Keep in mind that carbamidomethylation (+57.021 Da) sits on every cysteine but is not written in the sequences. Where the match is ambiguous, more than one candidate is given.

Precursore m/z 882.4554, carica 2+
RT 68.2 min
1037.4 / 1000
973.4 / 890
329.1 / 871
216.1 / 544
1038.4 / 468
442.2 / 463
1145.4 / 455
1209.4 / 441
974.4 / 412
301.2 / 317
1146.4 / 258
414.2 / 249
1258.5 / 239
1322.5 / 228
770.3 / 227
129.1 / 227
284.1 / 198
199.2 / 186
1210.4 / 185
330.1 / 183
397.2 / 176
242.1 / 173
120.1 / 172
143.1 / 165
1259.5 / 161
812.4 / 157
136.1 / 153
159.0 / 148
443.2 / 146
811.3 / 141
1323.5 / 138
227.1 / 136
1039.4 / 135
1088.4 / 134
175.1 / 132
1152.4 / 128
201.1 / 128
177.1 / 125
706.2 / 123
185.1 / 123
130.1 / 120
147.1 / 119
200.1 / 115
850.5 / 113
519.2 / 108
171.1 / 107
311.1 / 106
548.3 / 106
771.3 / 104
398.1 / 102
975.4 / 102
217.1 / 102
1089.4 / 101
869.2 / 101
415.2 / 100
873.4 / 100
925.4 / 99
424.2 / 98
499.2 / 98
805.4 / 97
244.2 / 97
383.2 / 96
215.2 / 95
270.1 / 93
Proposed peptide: SGALIIGDPAVGEVM[Oxidation]YR
Posterior probability: 99%
Other candidates: none in contention
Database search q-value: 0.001 | Observed mass: 1762.896 Da | Residues whose order the peaks leave open: S1-A3, P9-V11, G12-Y16
Matched peaks: 175.1: y1+; 770.3: y6+; 1037.4: y9+; 519.2: y9++; 1152.4: y10+; 1209.4: y11+; 1322.5: y12+; 216.1: b3+; 329.1: b4+; 442.2: b5+; 311.1: b4-H2O+; 424.2: b5-H2O+; 301.2: a4+; 414.2: a5+; 873.4: prec-H2O++; 136.1: imm(Y); 443.2: b5+ isotope; 771.3: y6+ isotope; 1038.4: y9+ isotope; 1210.4: y11+ isotope; 1323.5: y12+ isotope

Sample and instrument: Species sampled: Exaiptasia diaphana. Protease: trypsin. Fragmentation: HCD; instrument: Orbitrap Fusion Lumos. The fragment scans are low resolution (about ±0.5 m/z).